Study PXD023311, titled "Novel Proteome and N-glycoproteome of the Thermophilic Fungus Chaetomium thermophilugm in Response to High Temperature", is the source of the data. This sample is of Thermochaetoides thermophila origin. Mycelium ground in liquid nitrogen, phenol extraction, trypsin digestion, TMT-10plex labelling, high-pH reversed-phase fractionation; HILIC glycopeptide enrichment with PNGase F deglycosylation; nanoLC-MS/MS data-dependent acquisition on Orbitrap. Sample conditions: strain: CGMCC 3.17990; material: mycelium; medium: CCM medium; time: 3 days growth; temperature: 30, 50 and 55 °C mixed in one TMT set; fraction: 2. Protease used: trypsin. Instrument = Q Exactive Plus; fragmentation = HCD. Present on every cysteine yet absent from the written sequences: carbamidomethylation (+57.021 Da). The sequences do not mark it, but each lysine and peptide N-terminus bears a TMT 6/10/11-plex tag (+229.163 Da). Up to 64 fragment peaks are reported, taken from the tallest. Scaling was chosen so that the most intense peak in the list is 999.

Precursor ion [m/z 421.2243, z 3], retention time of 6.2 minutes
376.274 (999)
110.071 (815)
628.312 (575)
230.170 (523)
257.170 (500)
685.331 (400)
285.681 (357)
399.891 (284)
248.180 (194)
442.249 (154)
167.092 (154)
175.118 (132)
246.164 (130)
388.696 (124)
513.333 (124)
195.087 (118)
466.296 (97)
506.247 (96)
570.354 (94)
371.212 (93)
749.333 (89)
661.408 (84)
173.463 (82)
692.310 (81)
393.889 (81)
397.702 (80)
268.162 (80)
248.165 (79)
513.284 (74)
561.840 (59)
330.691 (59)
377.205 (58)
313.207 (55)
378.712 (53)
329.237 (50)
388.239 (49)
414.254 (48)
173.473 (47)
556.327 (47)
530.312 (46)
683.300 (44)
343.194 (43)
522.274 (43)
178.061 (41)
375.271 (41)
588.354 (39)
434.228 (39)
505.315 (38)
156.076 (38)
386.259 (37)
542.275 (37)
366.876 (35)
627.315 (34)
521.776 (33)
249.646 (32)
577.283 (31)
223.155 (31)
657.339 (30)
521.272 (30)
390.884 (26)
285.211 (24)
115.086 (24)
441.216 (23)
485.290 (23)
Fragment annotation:
- y1 +K, 376.274
- y2 +H, 513.333
- y2^2+, 257.170
- y3 +G, 570.354
- y3^2+, 285.681
- y4^2+ +D, 343.194
- y5^2+ +A, 378.712
- b1 +M(ox), 377.205
- b2 +E, 506.247
- b3 +A, 577.283
- b4 +D, 692.310
- b5 +G, 749.333
- y6-H2O^2+, 434.228
- b2-CH4SO, 442.249
- b3-CH4SO, 513.284
- b4-CH4SO, 628.312
- b5-CH4SO, 685.331
- p-CH4SO^3+, 399.891
- internal GH-CO, 167.092
- internal GH, 195.087
- H immonium, 110.071
- cleaved tag, 230.170
Ranked matches:
1) M(ox)EADGHK - 99%
Modified residues: oxidation on M1 | Monoisotopic mass: 1260.6538 Da | Backbone bonds with an ion: 6 of 6 | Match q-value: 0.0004 | Protein: RNA helicase (CTHT_0052410, G0SDN5) | Organism: Chaetomium thermophilum | Observed mass: 1260.651 Da | Residues whose order the peaks leave open: none